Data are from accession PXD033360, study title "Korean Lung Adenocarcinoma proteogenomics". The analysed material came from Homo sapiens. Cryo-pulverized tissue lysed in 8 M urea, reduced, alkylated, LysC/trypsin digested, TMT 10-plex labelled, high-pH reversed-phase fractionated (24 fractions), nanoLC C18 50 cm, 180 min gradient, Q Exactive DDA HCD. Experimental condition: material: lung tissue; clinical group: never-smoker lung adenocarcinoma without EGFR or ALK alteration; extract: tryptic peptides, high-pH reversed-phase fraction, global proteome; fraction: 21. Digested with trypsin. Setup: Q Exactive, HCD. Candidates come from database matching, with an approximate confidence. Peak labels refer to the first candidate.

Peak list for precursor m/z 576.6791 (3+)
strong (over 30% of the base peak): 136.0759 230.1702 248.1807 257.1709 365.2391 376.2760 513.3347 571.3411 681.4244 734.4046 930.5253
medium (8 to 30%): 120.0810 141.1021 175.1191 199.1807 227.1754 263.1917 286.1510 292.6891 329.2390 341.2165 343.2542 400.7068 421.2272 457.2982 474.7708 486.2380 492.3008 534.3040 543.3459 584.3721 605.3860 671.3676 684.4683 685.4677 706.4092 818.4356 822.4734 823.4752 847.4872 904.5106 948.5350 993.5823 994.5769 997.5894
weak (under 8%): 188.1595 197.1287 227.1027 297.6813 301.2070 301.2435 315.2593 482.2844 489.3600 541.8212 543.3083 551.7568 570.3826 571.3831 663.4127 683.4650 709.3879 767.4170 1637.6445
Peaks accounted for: intact tag at 230.1702, b(3) at 571.3411, y(1) at 376.2760, y(4) at 681.4244, b(4) at 734.4046, imm Y at 136.0759, y(2)++ at 257.1709, y(2) at 513.3347, b(6)-H2O at 930.5253, b(5) at 847.4872, a(4) at 706.4092, b(6) at 948.5350, y(4)++ at 341.2165, y(3) at 584.3721, y(3)++ at 292.6891, b(1) at 343.2542, b(2) at 457.2982, a(3) at 543.3459, a(1) at 315.2593, internal-VP at 197.1287, y(4)-H2O at 663.4127
Possible sequences:
1. [+229.1629]-INNYLTVPAHK[+229.1629] 99%
PTMs: a TMT 6/10/11-plex tag on the N-terminus and a TMT 6/10/11-plex tag on K11
Theoretical neutral mass: 1727.0136 Da
Share of listed intensity explained: 62%
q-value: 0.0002
Protein match: Sodium/hydrogen exchanger 1 (SLC9A1, P19634)
Position in protein: 680-690